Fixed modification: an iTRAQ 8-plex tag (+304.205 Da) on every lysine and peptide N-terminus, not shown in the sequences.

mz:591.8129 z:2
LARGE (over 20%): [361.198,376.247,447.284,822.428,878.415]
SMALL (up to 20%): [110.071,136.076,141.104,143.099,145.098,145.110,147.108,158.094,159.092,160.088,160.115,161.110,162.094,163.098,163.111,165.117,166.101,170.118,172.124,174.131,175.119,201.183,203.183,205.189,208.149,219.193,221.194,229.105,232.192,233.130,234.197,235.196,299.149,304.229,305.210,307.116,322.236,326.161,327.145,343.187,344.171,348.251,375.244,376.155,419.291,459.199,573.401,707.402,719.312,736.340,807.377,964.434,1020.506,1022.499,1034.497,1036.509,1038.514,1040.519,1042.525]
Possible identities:
1. AAPYDWR: 95%
Modifications: only the fixed ones | Elemental formula: C48[13C]7H79N14[15N]O14 | Calculated mass: 1181.6136 Da | Precursor error: -2.0 ppm | Intensity explained: 58% | Protein: Phosphatidylcholine-sterol acyltransferase (LCAT, Q2KIW4) | Species: Bos taurus | Neutral mass: 1181.611 Da
Ion assignments:
m/z 136.076: imm Y
m/z 158.094: y1-NH3
m/z 159.092: imm W
m/z 175.119: y1
m/z 305.210: tag ion
m/z 343.187: y2-H2O
m/z 344.171: y2-NH3
m/z 348.251: a1
m/z 361.198: y2
m/z 376.247: b1
m/z 419.291: a2
m/z 447.284: b2
m/z 459.199: y3-NH3
m/z 707.402: b4
m/z 719.312: y5-NH3
m/z 736.340: y5
m/z 807.377: y6
m/z 822.428: b5

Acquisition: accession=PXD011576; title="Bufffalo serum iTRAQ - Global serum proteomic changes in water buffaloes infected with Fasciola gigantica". Taxon: Bos taurus. Sample details: material: serum; extract: abundant protein depletion (ProteoMiner), tryptic peptides. Digestion was done with trypsin. Fragmentation: HCD; instrument: LTQ Orbitrap.